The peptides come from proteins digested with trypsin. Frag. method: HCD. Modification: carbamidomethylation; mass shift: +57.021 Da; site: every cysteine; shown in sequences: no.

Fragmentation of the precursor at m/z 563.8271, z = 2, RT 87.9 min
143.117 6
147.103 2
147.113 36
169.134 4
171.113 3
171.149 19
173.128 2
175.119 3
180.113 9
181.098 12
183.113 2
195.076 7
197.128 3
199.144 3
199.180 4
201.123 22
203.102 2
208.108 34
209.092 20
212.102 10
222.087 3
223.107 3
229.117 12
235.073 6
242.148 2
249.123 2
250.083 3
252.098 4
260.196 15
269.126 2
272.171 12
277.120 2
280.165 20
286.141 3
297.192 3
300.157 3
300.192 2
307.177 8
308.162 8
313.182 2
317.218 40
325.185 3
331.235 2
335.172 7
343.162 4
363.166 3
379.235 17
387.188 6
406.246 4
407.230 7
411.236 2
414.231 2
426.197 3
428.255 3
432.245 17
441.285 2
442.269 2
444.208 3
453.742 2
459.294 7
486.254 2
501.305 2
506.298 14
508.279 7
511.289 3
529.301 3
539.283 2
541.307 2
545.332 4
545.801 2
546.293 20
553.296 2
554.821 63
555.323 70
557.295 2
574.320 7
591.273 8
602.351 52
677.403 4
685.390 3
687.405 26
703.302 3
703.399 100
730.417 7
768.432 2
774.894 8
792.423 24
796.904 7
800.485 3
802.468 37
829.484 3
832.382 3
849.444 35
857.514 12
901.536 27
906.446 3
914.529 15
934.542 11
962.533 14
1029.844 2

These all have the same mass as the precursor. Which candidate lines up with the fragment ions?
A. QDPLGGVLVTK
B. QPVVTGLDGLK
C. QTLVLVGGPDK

Candidate B: QPVVTGLDGLK.

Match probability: 99%
Peak labels:
internal-GL-28: 143.117
y_1: 147.113
internal-PV-28: 169.134
internal-GL: 171.113
internal-VV-28: 171.149
internal-VT-28: 173.128
internal-VT-18: 183.113
internal-PV: 197.128
internal-VV: 199.144
internal-VT: 201.123
b_2-18: 208.108
b_2-17: 209.092
internal-LD: 229.117
y_2: 260.196
internal-GLD: 286.141
a_3: 297.192
y_3-17: 300.192
b_3-18: 307.177
b_3-17: 308.162
y_3: 317.218
b_3: 325.185
internal-GLDG: 343.162
internal-TGLD: 387.188
b_4-18: 406.246
b_4-17: 407.230
y_4-18: 414.231
y_4: 432.245
y_9-18^2: 442.269
b_5-17: 508.279
y_5: 545.332
p-18^2: 554.821
p-18^2 M+1: 555.323
y_6: 602.351
b_7-18: 677.403
y_7-18: 685.390
y_7: 703.399
b_8-18: 792.423
y_8: 802.468
b_9-18: 849.444
y_9: 901.536
b_10-18: 962.533